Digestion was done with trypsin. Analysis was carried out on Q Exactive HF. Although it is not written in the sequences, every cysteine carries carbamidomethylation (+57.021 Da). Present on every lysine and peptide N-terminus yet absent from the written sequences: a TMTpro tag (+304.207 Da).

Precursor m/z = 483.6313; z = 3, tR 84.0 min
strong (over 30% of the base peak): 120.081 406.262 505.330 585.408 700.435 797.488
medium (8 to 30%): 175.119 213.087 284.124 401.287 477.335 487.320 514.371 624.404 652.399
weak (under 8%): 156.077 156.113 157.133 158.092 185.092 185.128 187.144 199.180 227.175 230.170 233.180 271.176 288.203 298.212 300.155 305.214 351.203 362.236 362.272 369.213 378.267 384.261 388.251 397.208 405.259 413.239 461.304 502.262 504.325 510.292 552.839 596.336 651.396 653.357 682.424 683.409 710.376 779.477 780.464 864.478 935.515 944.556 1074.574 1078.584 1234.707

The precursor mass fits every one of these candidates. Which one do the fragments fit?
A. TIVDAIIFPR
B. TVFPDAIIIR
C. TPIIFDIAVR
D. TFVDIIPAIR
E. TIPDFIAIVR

TVFPDAIIIR, option B. A count of matched b and y ions gives 2 for A, 13 for B, 2 for C, 5 for D and 2 for E.

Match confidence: 99%
Fragment annotation:
120.081	immonium F
157.133	internal AI-CO
158.092	y1-NH3
175.119	y1
185.092	internal PD-CO
185.128	internal AI
199.180	internal II-CO
213.087	internal PD
227.175	internal II
271.176	y2-NH3
284.124	internal PDA
288.203	y2
298.212	internal AII
300.155	internal DAI
305.214	cleaved tag
378.267	a1
384.261	y3-NH3
397.208	internal PDAI
401.287	y3
406.262	b1
413.239	internal DAII
477.335	a2
487.320	b2-H2O
505.330	b2
510.292	internal PDAII
514.371	y4
585.408	y5
624.404	a3
652.399	b3
682.424	y6-H2O
683.409	y6-NH3
700.435	y6
779.477	y7-H2O
780.464	y7-NH3
797.488	y7
864.478	b5
935.515	b6
944.556	y8